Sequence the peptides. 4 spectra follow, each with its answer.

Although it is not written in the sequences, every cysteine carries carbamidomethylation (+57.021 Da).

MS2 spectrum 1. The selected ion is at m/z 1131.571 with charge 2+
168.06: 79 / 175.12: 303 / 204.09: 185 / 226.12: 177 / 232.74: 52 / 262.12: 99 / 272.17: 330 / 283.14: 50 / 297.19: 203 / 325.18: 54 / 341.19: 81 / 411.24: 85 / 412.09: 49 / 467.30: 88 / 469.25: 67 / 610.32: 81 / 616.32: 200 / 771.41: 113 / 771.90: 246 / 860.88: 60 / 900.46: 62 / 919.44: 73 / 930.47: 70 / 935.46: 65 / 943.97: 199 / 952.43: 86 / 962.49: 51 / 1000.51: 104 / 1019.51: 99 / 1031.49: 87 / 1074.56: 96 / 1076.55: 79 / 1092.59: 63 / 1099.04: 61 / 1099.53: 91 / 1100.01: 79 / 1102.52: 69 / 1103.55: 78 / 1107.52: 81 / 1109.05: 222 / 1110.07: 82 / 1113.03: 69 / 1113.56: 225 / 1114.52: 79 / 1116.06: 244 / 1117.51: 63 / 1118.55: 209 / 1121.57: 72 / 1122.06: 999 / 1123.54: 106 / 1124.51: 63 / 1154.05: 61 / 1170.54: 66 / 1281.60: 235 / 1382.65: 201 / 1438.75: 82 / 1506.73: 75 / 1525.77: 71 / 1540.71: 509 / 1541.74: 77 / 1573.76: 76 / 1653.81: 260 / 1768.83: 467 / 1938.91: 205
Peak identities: {"y3": 341.19, "y4": 469.25, "y5": 616.32, "y9": 1031.49, "y10": 1118.55, "y11": 1281.60, "y12": 1382.65, "y14": 1540.71, "y15": 1653.81, "y16": 1768.83, "y18": 1938.91}
ID: (+42.01)-PAIGIDLGTTYSCVGVFQHGK (probable, 90%)
Modified residues: acetylation on the N-terminus
Elemental formula: C101H156N26O31S
Protein match: Heat shock-related 70 kDa protein 2 (HSPA2, P54652)

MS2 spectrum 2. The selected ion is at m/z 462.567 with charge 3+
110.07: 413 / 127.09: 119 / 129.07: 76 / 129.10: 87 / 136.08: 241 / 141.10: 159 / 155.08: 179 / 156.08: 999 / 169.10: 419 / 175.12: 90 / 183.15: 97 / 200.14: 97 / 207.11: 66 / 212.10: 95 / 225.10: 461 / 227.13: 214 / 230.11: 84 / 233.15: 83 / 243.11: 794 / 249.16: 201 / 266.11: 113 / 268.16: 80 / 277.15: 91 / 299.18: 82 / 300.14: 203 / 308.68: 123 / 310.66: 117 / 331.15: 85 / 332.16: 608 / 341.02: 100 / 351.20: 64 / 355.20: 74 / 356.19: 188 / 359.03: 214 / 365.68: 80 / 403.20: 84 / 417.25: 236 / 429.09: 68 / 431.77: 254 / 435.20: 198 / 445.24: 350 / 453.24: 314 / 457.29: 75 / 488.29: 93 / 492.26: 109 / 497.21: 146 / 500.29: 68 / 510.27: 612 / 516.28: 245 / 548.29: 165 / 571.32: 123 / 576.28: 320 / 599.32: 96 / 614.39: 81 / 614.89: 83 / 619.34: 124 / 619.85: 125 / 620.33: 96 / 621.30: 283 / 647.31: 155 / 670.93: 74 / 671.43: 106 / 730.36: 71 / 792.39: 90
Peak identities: {"immonium H": 110.07, "internal-GP-CO": 127.09, "immonium Y": 136.08, "internal-PA-CO": 141.10, "internal-GP": 155.08, "y1": 156.08, "internal-PA": 169.10, "internal-TQ-H2O": 212.10, "y2-H2O": 225.10, "y4^2+": 227.13, "internal-TQ": 230.11, "y2": 243.11, "internal-YI-CO": 249.16, "internal-GPL": 268.16, "internal-YI": 277.15, "b3": 300.14, "y6-H2O^2+": 310.66, "internal-PAY": 332.16, "internal-GPLS": 355.20, "y3": 356.19, "internal-PAYI": 445.24, "y4": 453.24, "y5-H2O": 492.26, "y5": 510.27, "internal-PAYIA": 516.28, "a5": 548.29, "b5": 576.28, "y6-NH3": 621.30, "b6": 647.31, "b7-H2O": 730.36, "y8-H2O": 792.39}
ID: MPAYIATQGPLSH (secure, 99%)
Modified residues: none
Elemental formula: C62H96N16O18S
Protein match: Receptor-type tyrosine-protein phosphatase-like N (PTPRN, Q16849)

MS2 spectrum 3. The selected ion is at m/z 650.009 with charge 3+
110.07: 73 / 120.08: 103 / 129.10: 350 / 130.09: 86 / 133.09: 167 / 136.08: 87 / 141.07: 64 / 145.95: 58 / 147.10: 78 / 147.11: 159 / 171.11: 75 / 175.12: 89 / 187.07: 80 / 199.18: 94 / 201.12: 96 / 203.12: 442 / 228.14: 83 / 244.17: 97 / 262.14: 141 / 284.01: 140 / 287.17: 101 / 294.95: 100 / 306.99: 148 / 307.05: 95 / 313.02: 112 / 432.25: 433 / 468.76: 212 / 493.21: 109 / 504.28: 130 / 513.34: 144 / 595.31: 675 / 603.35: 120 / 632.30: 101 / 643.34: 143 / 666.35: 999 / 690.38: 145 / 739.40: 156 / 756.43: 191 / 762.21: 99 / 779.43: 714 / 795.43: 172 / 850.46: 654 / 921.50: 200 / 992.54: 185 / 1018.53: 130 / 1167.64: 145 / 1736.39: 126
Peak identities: {"y1-H2O": 129.10, "y1-NH3": 130.09, "immonium Y": 136.08, "y1": 147.11, "internal-GL": 171.11, "y2": 262.14, "y4": 432.25, "y5": 595.31, "y6": 666.35, "y7": 779.43, "y8": 850.46, "y9": 921.50, "y10": 992.54}
ID: MRIIN(+0.98)EPTAAAIAYGLDK (probable, 90%)
Modified residues: deamidation on N5
Elemental formula: C86H142N22O27S
Protein match: Endoplasmic reticulum chaperone BiP (HSPA5, P11021)

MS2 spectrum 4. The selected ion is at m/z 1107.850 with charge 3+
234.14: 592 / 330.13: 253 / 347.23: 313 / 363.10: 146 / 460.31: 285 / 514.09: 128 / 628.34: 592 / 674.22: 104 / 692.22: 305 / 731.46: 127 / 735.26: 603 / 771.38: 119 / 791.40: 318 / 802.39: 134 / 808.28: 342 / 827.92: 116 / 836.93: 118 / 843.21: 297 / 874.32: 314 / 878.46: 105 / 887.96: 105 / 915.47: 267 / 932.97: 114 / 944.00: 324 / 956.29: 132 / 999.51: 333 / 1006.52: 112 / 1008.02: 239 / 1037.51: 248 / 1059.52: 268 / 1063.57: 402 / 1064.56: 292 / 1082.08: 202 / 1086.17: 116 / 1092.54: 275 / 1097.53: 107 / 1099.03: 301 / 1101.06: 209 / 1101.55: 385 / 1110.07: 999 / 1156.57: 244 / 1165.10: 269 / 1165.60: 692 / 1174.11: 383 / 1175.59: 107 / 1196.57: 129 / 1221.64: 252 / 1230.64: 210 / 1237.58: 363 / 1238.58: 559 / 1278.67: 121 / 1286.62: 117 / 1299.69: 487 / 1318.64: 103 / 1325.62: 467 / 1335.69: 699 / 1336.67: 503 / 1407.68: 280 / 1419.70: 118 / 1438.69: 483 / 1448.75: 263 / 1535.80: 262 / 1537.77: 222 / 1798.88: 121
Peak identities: {"y2": 234.14, "y3": 347.23, "y4": 460.31, "y7": 731.46, "y18^2+": 836.93, "y19-H2O^2+": 878.46, "y20^2+": 944.00, "y21-NH3^2+": 999.51, "y21^2+": 1008.02, "y11": 1063.57, "y23-H2O^2+": 1101.06, "y23-NH3^2+": 1101.55, "y23^2+": 1110.07, "y24-H2O^2+": 1165.10, "y24-NH3^2+": 1165.60, "y24^2+": 1174.11, "y13": 1221.64, "y25^2+": 1230.64, "y14": 1278.67, "y15": 1335.69, "y17": 1535.80}
ID: CEHCDCLQGFQLTHSLGGGTGSGMGTLLISK (probable, 90%)
Modified residues: only the fixed ones
Elemental formula: C137H221N41O47S4
Protein match: Tubulin beta-6 chain (TUBB6, Q9BUF5)

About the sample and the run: Sample organism: Homo sapiens. The technique used to fragment the peptides was HCD.